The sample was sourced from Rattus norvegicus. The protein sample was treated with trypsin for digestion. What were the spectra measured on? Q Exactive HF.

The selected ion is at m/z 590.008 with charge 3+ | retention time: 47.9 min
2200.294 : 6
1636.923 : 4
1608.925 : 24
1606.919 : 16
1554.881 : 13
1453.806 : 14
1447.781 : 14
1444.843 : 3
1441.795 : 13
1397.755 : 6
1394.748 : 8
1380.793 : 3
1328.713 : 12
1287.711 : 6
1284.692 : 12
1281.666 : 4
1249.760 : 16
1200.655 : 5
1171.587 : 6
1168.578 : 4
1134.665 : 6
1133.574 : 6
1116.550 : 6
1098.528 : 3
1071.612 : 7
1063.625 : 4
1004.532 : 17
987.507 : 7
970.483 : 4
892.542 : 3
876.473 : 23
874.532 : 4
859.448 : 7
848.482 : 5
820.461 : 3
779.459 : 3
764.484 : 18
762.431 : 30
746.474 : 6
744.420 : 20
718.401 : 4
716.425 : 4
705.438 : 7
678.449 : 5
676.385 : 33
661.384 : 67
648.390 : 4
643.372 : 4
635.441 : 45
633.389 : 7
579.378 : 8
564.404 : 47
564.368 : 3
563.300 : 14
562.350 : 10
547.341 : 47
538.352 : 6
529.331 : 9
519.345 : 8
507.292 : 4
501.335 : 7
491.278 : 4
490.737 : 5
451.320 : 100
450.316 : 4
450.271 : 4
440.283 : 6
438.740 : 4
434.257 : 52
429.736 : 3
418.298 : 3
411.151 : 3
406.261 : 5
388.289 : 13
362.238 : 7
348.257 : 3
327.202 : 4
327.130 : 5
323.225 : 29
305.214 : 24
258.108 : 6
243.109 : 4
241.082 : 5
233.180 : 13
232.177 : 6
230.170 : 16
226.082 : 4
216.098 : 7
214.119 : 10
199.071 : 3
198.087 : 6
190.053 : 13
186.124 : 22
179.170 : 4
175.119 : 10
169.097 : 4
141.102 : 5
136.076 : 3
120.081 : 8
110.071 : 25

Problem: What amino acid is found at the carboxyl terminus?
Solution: Residue: lysine (K).

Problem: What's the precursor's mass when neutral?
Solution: The calculation (m/z − 1.00728) × 3 returns 1767.002 Da.

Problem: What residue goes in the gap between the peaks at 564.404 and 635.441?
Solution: They sit 71.037 apart, and that matches alanine (A) (residue mass 71.037).

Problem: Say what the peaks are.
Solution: y1 451.320; y2 564.404; y3 635.441; y4 764.484; y5 892.542; b1 434.257; b2 547.341; b3 661.384; b4 762.431; b5 876.473; b6 1004.532; b7 1133.574; y4-H2O 746.474; y5-H2O 874.532; b2-H2O 529.331; b3-H2O 643.372; b4-H2O 744.420; b5-NH3 859.448; b6-NH3 987.507; b7-NH3 1116.550; a1 406.261; a2 519.345; a3 633.389; a5 848.482; internal NT-H2O 198.087; internal NT 216.098; internal NQ 243.109; internal QE 258.108; whole tag 305.214

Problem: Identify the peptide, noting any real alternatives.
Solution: [TMTpro]-EINTNQEALK[TMTpro]
Reliability: almost certain

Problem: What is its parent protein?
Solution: V-type proton ATPase 116 kDa subunit a 1 (Atp6v0a1, P25286), residues 110 to 119.

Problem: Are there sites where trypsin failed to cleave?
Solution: None present.

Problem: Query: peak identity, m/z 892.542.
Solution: Assignment for m/z 892.542: y5, i.e. the last 5 residues (QEALK), charge 1+.